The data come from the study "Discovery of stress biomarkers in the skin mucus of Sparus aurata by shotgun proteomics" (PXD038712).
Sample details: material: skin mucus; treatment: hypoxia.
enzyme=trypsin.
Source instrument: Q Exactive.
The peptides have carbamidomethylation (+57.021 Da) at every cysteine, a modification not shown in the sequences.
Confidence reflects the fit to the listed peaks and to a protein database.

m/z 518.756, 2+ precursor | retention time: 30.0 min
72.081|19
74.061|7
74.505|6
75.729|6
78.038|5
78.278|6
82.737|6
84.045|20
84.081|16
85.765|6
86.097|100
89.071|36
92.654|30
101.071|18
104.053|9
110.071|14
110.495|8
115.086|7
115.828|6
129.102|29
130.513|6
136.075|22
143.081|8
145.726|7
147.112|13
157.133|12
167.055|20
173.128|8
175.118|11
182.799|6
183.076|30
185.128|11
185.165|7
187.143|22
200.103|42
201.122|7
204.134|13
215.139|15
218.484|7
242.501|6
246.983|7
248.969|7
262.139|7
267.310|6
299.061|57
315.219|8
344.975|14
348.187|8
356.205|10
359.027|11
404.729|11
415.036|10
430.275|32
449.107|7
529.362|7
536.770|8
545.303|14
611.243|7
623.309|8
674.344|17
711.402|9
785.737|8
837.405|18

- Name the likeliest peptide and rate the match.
  1. AQYEDIAAR (99%)

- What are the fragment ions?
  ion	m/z
y1	175.118
y4	430.275
y5	545.303
y6	674.344
y7	837.405
b2	200.103
b2-NH3	183.076
immonium E-H2O	84.045
immonium L/I	86.097
immonium Q	101.071
immonium Y	136.075

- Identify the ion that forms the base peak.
  Peak m/z 86.097 -> immonium L/I: the immonium ion of leucine or isoleucine.

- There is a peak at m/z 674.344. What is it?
  It is y6 at m/z 674.344: the last 6 residues (EDIAAR), charge 1+.

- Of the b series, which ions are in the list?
  b2.

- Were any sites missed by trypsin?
  Zero missed sites.